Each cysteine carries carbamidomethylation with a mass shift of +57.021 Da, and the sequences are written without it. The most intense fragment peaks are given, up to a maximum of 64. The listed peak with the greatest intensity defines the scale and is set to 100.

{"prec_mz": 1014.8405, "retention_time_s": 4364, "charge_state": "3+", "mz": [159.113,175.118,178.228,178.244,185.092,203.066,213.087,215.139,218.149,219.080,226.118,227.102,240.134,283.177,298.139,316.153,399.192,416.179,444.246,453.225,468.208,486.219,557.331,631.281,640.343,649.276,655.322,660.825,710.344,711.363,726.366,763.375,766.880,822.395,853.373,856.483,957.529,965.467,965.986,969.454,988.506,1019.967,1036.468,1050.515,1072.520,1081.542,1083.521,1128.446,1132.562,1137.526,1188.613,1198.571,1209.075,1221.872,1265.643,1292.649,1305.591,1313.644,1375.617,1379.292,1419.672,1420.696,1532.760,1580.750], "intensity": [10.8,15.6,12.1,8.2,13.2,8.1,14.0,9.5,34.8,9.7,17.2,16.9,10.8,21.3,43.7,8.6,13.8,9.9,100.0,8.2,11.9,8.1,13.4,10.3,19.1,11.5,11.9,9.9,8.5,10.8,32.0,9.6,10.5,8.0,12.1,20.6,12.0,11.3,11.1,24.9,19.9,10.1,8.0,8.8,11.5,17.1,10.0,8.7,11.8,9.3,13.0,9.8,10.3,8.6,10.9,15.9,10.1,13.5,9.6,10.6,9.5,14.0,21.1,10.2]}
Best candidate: DSITSYLTGEPGKIEAN(+0.98)GNHTAEVIPEAK
Posterior probability: 90%
Mods: deamidation on N17; Calculated mass: 3041.4829 Da; Precursor mass error: +5.5 ppm; Matched intensity: 50%; Bonds covered: 14 of 28; Protein's organism: Mus musculus; Measured neutral mass: 3041.500 Da; Residues whose order the peaks leave open: D1-S2, S5-Y6, L7-T8, G9-E10, P11-I14, A16-N17, G18-H20, A22-V24, P26-E27, A28-K29
Identified fragments: y4 at 444.246; b3-H2O at 298.139; y2 at 218.149; y14++ at 726.366; internal-PGK at 283.177; y8 at 856.483; y19++ at 988.506; y21++ at 1081.542; internal-EP at 227.102; y27++ at 1420.696; b4-H2O at 399.192; y25++ at 1313.644; y5 at 557.331; y23++ at 1188.613; y9 at 957.529; b6-H2O at 649.276; y21-H2O++ at 1072.520; y12 at 1265.643; y15 at 1580.750; internal-IT at 215.139; b3 at 316.153; b5-H2O at 486.219; b2 at 203.066

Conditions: The sample was taken from Mus musculus. Sample details: strain: C57; material: sensorimotor cortex homogenate; treatment: alpha-synuclein preformed fibrils; time: 3 months post-injection; extract: phosphopeptide enrichment (PolyMAC). Digestion of the proteins employed trypsin. The instrument in this experiment was Orbitrap Fusion Lumos; ions were fragmented by HCD.